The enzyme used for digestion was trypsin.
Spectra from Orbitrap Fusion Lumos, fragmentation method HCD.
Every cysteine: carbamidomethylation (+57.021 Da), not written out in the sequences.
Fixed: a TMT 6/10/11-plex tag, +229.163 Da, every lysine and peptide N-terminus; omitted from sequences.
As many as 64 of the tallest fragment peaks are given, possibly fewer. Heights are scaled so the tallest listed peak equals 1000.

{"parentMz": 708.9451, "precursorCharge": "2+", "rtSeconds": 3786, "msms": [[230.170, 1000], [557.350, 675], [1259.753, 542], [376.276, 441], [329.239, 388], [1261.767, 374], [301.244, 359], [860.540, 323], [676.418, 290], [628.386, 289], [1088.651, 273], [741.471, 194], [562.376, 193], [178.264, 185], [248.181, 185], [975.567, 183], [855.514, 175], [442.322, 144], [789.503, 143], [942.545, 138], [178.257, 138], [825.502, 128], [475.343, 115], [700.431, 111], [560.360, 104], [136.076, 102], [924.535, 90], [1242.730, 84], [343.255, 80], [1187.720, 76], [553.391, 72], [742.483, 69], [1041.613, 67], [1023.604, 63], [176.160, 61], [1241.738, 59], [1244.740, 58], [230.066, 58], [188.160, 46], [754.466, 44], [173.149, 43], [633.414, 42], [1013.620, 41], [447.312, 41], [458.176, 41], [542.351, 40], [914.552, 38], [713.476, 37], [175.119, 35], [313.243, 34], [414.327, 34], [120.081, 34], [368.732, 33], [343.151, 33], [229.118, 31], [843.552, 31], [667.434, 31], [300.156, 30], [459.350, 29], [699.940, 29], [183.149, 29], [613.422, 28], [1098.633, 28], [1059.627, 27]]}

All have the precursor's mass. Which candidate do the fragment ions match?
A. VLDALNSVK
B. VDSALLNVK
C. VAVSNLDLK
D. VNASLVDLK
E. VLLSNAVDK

Option A. b and y ions with a match: 16 for A, 6 for B, 5 for C, 4 for D and 6 for E.

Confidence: 99%
Assigned peaks: tag ion at 230.17; b3+ at 557.35; y1+ at 376.28; b1+ at 329.24; a1+ at 301.24; y6+ at 860.54; y4+ at 676.42; b4+ at 628.39; y8+ at 1088.65; b5+ at 741.47; y3+ at 562.38; y7+ at 975.57; b6+ at 855.51; b2+ at 442.32; y5+ at 789.50; b7+ at 942.55; y2+ at 475.34; parent-NH3++ at 700.43; b7-H2O+ at 924.54; b8+ at 1041.61; b8-H2O+ at 1023.60; a8+ at 1013.62; a7+ at 914.55; a5+ at 713.48; a2+ at 414.33; internal-LD at 229.12; internal-LDA at 300.16; parent-H2O++ at 699.94